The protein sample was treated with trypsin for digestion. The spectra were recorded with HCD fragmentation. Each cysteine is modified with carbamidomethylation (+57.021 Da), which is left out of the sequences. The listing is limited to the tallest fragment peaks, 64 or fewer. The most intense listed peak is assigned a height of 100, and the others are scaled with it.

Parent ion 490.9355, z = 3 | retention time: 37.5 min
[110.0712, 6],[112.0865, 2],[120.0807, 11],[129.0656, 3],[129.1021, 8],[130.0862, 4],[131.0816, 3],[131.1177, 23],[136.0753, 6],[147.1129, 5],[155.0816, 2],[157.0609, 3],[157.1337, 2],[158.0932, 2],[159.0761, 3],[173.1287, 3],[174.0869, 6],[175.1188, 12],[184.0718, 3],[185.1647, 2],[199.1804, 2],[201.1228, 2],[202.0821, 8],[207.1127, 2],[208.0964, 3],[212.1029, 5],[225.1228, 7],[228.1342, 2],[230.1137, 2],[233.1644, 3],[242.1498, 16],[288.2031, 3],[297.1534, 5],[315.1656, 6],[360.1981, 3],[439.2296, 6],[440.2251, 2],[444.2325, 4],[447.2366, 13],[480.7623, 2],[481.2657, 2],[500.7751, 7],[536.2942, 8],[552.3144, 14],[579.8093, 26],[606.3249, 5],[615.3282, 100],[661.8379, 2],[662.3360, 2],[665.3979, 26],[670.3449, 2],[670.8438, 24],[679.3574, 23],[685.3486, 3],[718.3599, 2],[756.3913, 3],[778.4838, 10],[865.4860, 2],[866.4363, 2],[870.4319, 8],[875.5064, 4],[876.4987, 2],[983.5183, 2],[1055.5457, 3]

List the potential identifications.
1. LQASALNAWRGQR: 0.99

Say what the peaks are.
112.0865: R-NH3 immonium, 131.0816: int AS-CO, 158.0932: y_1-NH3, 159.0761: int AS, 175.1188: y_1, 212.1029: int ASA-H2O, 225.1228: b_2-NH3, 228.1342: int LN, 230.1137: int ASA, 242.1498: b_2, 360.1981: y_3, 444.2325: y_7^2, 500.7751: y_8^2, 536.2942: y_9^2, 579.8093: y_10^2, 606.3249: y_11-H2O^2, 615.3282: y_11^2, 670.8438: y_12-NH3^2, 679.3574: y_12^2, 685.3486: y_5-NH3, 756.3913: y_6-NH3, 870.4319: y_7-NH3, 983.5183: y_8-NH3

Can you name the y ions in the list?
y1, y3, y7, y8, y9, y10, y11 and y12.

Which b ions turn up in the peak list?
b2.